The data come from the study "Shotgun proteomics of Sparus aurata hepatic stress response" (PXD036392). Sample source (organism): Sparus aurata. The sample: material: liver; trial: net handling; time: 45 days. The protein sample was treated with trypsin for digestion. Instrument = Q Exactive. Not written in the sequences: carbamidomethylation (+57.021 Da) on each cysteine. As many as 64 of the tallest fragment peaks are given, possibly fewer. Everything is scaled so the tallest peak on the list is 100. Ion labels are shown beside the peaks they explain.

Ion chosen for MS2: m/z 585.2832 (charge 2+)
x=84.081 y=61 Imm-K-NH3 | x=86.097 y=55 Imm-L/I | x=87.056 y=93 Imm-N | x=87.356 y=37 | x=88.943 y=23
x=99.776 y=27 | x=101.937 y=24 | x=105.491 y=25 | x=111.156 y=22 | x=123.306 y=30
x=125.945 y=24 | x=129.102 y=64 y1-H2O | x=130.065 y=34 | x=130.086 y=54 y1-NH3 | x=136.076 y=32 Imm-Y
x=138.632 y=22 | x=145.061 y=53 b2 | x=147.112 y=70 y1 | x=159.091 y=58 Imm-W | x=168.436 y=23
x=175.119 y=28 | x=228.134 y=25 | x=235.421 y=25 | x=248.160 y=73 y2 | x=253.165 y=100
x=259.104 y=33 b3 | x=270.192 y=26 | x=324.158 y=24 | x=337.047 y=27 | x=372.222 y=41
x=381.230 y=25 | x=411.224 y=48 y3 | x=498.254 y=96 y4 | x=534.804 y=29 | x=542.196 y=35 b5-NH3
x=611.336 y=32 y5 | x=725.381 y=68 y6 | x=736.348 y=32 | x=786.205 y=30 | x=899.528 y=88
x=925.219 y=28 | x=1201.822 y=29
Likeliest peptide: SGNWNISYTK
P(correct): 99%
Formula: C52H76N14O17
Theoretical neutral mass: 1168.5513 Da
Protein match: C-1-tetrahydrofolate synthase, cytoplasmic (MTHFD1, A0A671XDP8)
Taxon: Sparus aurata
Measured neutral mass: 1168.552 Da
Residues the ladder does not order: S1-G2